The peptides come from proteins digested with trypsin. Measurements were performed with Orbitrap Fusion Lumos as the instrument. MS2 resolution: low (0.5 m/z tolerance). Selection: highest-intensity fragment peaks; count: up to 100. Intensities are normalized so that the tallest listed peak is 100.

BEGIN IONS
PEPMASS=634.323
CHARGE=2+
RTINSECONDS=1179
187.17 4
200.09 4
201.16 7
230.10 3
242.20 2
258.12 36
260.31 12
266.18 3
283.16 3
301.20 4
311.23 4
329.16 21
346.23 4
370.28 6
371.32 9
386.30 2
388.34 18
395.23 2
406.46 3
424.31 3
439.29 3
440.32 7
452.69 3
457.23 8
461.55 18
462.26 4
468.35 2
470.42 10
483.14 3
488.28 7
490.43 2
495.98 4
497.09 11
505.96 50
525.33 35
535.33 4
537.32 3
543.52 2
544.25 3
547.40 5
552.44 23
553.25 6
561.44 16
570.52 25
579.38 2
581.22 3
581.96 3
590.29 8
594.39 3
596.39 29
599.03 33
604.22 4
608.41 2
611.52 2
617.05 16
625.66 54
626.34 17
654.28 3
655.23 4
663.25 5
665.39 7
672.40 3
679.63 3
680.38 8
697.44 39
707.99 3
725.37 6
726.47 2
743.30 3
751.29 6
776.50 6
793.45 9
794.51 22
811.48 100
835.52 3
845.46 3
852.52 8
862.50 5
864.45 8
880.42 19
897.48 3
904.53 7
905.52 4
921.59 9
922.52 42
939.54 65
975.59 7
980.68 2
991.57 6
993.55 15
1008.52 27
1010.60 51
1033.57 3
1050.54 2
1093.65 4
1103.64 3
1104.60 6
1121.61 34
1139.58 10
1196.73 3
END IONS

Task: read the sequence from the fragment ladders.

The 2+ precursor ion, m/z 634.323, has neutral mass 1266.631 Da.

y series, reading in from the C-terminus, initial value water plus a proton (19.018):
y2 260.31: +241.29 = a gap that may be K/Q + L/I (this step gives no order)
y3 388.34: +128.03 = K/Q
y4 525.33: +136.99 = H
y5 596.39: +71.06 = A
y6 697.44: +101.05 = T
y7 811.48: +114.04 = N
y8 939.54: +128.06 = K/Q
y9 1010.60: +71.06 = A
y10 1139.58: +128.98 = E
y11 1196.73: +57.15 = G
From the final y ion to the whole peptide (MH+): 70.91 = A

Take a proton (1.007) as the start and read the b series from the N-terminus:
b? 258.12: +257.11 = a gap that may be A + W, or C(+57.02) + P, or E + K/Q, or R + T (this step gives no order)
b? 329.16: +71.04 = A
b? 457.23: +128.07 = K/Q
b? 672.40: +215.17 = a gap that may be K/Q + S, or N + T (this step gives no order)
b? 743.30: +70.90 = A
b? 880.42: +137.12 = H
b? 1008.52: +128.10 = K/Q
b? 1121.61: +113.09 = L/I
The last b ion falls 128.02 short of MH+ minus water, which corresponds to K/Q

The spectrum matches AGEAQNTAHQLK, whose calculated mass is 1266.632 Da. The masses do not tell L from I or K from Q, so that choice is not read from the ladders.

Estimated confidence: 0.99
Fragment annotation: {"811.48": "y7", "939.54": "y8", "625.66": "p-H2O^2", "1010.60": "y9", "505.96": "y9^2", "922.52": "y8-NH3", "697.44": "y6", "258.12": "b3", "525.33": "y4", "1121.61": "b11", "599.03": "y11^2", "596.39": "y5", "1008.52": "b10", "570.52": "y10^2", "794.51": "y7-NH3", "329.16": "b4", "880.42": "b9", "388.34": "y3", "561.44": "b11^2 or y10-H2O^2", "993.55": "y9-NH3", "260.31": "y2", "470.42": "y8^2", "1139.58": "y10", "371.32": "y3-NH3", "793.45": "y7-H2O", "921.59": "y8-H2O", "680.38": "y6-NH3", "457.23": "b5", "370.28": "y3-H2O", "725.37": "b8-H2O", "1104.60": "b11-NH3", "862.50": "b9-H2O", "655.23": "b7-NH3", "301.20": "a4", "311.23": "b4-H2O", "743.30": "b8", "230.10": "a3", "439.29": "b5-H2O", "1196.73": "y11", "654.28": "b7-H2O", "672.40": "b7", "1103.64": "b11-H2O", "579.38": "y5-NH3", "242.20": "y2-H2O"}